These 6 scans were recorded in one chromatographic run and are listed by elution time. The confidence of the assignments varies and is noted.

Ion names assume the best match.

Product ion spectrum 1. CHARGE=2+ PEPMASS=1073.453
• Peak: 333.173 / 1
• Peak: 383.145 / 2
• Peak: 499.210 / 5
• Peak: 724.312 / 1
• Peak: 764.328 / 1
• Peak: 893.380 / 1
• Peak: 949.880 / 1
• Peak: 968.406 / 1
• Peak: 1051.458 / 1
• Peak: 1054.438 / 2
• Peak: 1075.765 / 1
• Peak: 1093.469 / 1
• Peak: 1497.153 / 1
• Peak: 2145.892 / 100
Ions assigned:
m/z 333.173: y3
m/z 499.210: b5
m/z 724.312: b7
m/z 764.328: y8
m/z 893.380: y9
m/z 1093.469: y11
m/z 2145.892: prec
Sequence: [Carbamidomethyl]-GPSEAPQEAEAEEGATSDGEK, 35%

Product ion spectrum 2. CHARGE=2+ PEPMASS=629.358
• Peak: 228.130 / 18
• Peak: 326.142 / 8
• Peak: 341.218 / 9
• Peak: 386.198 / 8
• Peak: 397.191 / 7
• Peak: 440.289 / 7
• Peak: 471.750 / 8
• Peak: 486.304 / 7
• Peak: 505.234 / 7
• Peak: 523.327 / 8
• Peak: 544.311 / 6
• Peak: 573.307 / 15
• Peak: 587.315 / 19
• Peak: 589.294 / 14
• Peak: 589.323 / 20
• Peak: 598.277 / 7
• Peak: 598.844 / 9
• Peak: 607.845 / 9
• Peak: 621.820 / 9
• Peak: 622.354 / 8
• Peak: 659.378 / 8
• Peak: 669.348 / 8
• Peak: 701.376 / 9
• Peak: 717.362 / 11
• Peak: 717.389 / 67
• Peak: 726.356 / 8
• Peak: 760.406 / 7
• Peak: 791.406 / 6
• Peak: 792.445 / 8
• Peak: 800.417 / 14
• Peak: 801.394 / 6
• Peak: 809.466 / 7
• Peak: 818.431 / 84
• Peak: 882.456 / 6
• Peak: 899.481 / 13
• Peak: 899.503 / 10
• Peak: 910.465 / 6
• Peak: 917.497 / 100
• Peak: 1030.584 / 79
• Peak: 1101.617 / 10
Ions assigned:
m/z 228.130: b2
m/z 341.218: b3
m/z 386.198: int NTGI
m/z 440.289: b4
m/z 523.327: b5-H2O
m/z 589.323: y6
m/z 717.389: y8
m/z 800.417: y9-H2O
m/z 801.394: y9-NH3
m/z 818.431: y9
m/z 899.503: y10-H2O
m/z 917.497: y10
m/z 1030.584: y11
m/z 1101.617: y12
Sequence: [Carbamidomethyl]-VAIVTGANTGIGK, 85%
Modifications: carbamidomethylation on the N-terminus; Calculated monoisotopic mass: 1256.7089 Da; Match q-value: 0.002; Residues whose order the peaks leave open: G6-A7, N8-K13

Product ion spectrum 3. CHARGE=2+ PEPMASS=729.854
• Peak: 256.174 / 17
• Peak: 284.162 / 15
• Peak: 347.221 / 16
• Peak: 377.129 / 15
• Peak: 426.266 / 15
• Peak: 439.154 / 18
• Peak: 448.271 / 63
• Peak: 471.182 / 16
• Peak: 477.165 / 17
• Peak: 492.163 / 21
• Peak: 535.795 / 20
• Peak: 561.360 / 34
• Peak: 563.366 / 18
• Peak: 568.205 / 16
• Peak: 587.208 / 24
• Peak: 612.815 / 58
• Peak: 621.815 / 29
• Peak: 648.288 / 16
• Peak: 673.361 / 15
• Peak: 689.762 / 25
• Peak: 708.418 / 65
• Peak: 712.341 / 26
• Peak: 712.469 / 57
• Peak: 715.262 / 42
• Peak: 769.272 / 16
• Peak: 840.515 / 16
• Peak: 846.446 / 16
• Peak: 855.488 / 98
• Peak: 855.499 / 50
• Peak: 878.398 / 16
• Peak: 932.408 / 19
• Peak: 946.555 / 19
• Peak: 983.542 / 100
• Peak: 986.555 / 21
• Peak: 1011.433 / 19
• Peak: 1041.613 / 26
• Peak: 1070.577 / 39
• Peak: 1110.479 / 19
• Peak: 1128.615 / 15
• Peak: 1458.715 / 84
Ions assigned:
m/z 347.221: y3
m/z 448.271: y4
m/z 535.795: y9++
m/z 561.360: y5
m/z 612.815: y11-H2O++
m/z 621.815: y11++
m/z 708.418: y6
m/z 855.499: y7
m/z 983.542: y8
m/z 1011.433: b9
m/z 1070.577: y9
Sequence: DTN[Deamidated]GSQFFITTVK, 95%
Modifications: deamidation on N3; Calculated monoisotopic mass: 1457.7038 Da; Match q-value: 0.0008; Residues whose order the peaks leave open: D1-T2, N3-G4, T11-K13

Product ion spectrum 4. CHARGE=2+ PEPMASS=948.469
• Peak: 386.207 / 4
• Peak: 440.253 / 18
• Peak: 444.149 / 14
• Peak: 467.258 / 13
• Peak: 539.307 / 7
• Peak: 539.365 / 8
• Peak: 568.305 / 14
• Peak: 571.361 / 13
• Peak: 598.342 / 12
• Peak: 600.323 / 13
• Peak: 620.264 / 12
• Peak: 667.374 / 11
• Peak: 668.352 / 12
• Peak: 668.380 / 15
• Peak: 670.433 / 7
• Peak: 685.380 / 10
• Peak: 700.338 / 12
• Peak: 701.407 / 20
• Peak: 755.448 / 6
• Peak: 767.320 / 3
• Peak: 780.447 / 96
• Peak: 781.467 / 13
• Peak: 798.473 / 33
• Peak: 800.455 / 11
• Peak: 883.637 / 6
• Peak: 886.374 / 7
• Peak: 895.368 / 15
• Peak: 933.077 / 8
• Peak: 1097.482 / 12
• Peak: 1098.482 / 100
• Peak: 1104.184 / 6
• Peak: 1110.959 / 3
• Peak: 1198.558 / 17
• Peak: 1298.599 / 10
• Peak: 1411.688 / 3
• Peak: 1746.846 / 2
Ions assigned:
m/z 386.207: b4
m/z 467.258: b5-H2O
m/z 620.264: y5
m/z 767.320: y6
m/z 798.473: b8
m/z 1098.482: y9
m/z 1298.599: y11
m/z 1411.688: y12
Sequence: VQSAVITVPAYFN[Deamidated]DSQR, 45%; or VQSAVITVPAYFNDSQ[Deamidated]R, 25%
The site of the modification is ambiguous.

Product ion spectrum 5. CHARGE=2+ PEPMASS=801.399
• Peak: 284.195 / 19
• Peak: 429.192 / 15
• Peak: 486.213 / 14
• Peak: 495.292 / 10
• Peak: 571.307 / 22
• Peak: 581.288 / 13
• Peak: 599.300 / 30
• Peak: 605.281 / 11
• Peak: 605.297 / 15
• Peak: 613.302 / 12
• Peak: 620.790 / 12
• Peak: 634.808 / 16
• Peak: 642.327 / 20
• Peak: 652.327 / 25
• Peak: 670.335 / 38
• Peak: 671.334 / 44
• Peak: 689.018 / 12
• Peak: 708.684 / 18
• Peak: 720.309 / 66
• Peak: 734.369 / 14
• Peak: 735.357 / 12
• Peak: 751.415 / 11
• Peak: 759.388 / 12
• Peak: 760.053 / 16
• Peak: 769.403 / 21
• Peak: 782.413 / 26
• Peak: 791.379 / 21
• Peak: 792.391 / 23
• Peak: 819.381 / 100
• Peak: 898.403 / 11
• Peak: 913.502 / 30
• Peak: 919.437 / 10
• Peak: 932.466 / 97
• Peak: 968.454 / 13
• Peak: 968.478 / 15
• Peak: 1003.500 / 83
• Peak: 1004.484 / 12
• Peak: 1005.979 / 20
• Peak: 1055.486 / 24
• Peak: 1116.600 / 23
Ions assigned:
m/z 284.195: int ALV
m/z 486.213: b5
m/z 571.307: a6
m/z 581.288: b6-H2O
m/z 599.300: b6
m/z 605.297: y5
m/z 652.327: b7-H2O
m/z 670.335: b7
m/z 720.309: y6
m/z 792.391: prec-H2O++
m/z 819.381: y7
m/z 932.466: y8
m/z 1003.500: y9
m/z 1116.600: y10
Sequence: GLADELALVDAD[Carbamidomethyl]TNK, 35%

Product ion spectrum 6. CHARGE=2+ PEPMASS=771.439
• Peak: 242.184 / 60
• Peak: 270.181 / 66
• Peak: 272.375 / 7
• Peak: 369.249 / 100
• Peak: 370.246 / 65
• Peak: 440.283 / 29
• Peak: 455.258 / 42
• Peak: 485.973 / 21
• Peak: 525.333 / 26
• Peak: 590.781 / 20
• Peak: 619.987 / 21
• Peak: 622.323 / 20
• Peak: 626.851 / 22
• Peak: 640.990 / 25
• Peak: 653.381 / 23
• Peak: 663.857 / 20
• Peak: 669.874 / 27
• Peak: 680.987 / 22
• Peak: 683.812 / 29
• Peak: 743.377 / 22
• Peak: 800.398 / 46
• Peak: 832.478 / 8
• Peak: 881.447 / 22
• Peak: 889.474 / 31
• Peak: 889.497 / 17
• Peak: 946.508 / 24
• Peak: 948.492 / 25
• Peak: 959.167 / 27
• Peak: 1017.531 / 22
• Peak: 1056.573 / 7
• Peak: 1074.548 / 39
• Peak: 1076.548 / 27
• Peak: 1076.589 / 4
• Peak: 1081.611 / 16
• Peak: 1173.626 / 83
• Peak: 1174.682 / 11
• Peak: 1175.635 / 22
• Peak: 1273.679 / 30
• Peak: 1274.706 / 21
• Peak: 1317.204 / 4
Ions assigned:
m/z 242.184: a2
m/z 270.181: b2
m/z 369.249: b3
m/z 525.333: b5
m/z 889.474: y8
m/z 946.508: y9
m/z 1017.531: y10
m/z 1074.548: y11
m/z 1173.626: y12
Sequence: [Carbamidomethyl]-VLVVGAGGIGC[Carbamidomethyl]ELLK, 40%

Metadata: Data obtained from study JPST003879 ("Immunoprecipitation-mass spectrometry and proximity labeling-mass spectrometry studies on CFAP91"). Organism of origin: Mus musculus. The study asks which proteins interact with or lie close to the radial spoke 3 protein CFAP91 in mouse testis and sperm. Testis lysates from wild-type mice and from Cfap91 knockout mice rescued with a CFAP91-BioID2-3xFLAG transgene were immunoprecipitated with anti-FLAG. Sperm from the same genotypes were biotin-labelled and streptavidin pull-downs were analysed by LC-MS/MS. Experimental condition: method: nanoLC-MS/MS, timsTOF Pro. Proteolysis: trypsin.